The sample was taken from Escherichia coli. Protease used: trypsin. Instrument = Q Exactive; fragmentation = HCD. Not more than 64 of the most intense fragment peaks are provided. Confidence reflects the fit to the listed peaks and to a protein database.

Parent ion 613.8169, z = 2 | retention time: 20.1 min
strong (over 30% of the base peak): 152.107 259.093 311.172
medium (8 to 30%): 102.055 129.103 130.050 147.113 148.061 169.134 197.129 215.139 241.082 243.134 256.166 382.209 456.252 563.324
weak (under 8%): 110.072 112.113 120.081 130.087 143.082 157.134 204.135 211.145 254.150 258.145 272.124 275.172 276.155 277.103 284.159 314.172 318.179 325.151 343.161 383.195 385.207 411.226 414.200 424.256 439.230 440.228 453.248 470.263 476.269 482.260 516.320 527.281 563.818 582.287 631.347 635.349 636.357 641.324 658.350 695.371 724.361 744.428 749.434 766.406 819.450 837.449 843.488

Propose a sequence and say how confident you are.
AAIEAAGGK(+68.03)IEE (very strong)

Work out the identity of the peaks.
259.093 -> y2-H2O, 311.172 -> internal GGK(+68.03), 148.061 -> y1, 456.252 -> b5, 130.050 -> y1-H2O, 102.055 -> immonium E, 382.209 -> internal AGGK(+68.03), 256.166 -> b3, 277.103 -> y2, 837.449 -> b9, 385.207 -> b4, 272.124 -> internal EAA, 314.172 -> internal AIE, 143.082 -> b2, 527.281 -> b6, 424.256 -> internal GGK(+68.03)I, 641.324 -> b8

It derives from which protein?
Large ribosomal subunit protein uL15 (rplO, P66072), residues 133 to 144.

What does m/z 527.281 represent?
It is b6 at m/z 527.281: the first 6 residues (AAIEAA), charge 1+.

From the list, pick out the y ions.
y1 and y2.